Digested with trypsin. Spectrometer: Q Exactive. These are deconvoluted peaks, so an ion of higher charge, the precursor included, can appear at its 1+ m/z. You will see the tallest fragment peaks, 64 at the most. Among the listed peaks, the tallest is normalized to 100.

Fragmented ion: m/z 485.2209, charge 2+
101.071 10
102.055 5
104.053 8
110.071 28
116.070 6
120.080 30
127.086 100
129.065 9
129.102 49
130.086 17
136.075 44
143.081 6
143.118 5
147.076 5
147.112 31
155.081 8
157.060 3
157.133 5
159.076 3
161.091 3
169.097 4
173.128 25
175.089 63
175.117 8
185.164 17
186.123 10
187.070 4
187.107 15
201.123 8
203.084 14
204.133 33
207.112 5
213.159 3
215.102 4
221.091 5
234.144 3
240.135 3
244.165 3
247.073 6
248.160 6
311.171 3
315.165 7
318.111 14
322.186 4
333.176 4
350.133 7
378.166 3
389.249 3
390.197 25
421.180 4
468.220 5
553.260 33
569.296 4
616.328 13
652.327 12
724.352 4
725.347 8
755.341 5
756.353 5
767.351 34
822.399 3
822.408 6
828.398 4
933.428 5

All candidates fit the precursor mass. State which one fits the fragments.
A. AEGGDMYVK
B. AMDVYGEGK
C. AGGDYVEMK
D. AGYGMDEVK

Choice B (AMDVYGEGK). Count of matched b and y ions: 1 for A, 9 for B, 2 for C and 2 for D.

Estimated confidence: 0.99
Fragment annotation: 147.112 is y_1; 204.133 is y_2; 333.176 is y_3; 390.197 is y_4; 553.260 is y_5; 652.327 is y_6; 767.351 is y_7; 203.084 is b_2; 318.111 is b_3; 129.102 is y_1-H2O; 130.086 is y_1-NH3; 186.123 is y_2-H2O; 187.107 is y_2-NH3; 315.165 is y_3-H2O; 175.089 is a_2; 159.076 is internal-GE-CO; 187.070 is internal-GE; 215.102 is internal-DV; 221.091 is internal-YG; 247.073 is internal-MD; 350.133 is internal-YGE; 378.166 is internal-DVY; 102.055 is E immonium; 104.053 is M immonium; 136.075 is Y immonium